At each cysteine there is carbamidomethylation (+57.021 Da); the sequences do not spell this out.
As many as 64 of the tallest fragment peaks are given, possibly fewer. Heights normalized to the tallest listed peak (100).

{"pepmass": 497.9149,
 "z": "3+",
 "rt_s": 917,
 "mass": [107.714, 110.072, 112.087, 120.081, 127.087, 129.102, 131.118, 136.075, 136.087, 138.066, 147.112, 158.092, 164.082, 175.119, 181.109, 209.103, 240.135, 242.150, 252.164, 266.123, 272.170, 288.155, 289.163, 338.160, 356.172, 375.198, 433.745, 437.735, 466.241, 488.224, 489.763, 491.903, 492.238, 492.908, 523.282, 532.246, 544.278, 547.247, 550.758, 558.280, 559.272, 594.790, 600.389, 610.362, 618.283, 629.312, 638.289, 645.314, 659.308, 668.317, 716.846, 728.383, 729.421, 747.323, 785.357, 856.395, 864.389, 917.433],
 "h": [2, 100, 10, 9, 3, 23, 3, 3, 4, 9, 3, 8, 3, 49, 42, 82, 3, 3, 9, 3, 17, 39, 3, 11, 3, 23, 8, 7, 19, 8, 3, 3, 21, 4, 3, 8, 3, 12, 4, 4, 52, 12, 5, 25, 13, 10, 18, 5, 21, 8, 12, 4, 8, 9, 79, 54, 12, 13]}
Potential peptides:
- RFRDAVEAGDAER - very high, 99%
Formula: C61H98N22O22 | Precursor mass error: +0.2 ppm | Cleavages seen: 8 of 12 | From protein: Small ribosomal subunit protein bS20 (rpsT, Q0RP83) | Taxon: Frankia alni | Residues the ladder does not order: F2-D4, A5-V6, G9-D10
Assigned peaks:
112.087: R-NH3 immonium
120.081: F immonium
158.092: y1-NH3
175.119: y1
288.155: b4^2
375.198: y3
492.238: prec-NH3^3
547.247: y5
550.758: b10-NH3^2
558.280: b4-NH3
559.272: b10^2
594.790: b11^2
618.283: y6
629.312: b5-NH3
659.308: b12^2
668.317: y12^2
728.383: b6-NH3
747.323: y7
917.433: y9
Likely interfering peptide: HAFGDQYR [z=2] - b2 209.103, b3 356.172, y3 466.241, y5 638.289, y6 785.357, y7 856.395

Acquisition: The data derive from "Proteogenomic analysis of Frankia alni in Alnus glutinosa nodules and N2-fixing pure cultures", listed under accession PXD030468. Sample species: Frankia alni. Proteins were digested with trypsin. What were the spectra measured on? Q Exactive HF.